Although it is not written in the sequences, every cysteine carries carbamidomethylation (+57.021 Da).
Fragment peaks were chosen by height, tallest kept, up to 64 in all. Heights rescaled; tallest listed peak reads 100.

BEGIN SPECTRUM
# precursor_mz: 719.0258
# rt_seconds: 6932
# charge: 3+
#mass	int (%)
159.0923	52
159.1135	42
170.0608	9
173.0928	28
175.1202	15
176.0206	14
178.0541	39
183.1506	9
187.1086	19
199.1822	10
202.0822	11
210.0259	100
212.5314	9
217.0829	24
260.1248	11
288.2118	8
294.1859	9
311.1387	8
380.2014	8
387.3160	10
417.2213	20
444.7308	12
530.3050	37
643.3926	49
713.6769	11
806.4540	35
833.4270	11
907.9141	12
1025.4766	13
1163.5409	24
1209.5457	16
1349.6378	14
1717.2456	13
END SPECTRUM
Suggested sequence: VLRDYGEESNWYLLQNR
Probability: 0.90
PTMs: none; Elemental formula: C96H143N27O30; Intensity explained: 37%; Cleavages seen: 7 of 16; Measured neutral mass: 2154.056 Da
Fragment ions:
y1: 175.1202
y3: 417.2213
y4: 530.3050
y5: 643.3926
y6: 806.4540
b7: 833.4270
b10: 1163.5409
b11: 1349.6378
immonium W: 159.0923

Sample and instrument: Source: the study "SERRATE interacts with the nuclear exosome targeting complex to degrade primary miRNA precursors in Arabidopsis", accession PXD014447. This one is from Arabidopsis thaliana. The proteins underwent trypsin digestion. Instrument | Q Exactive.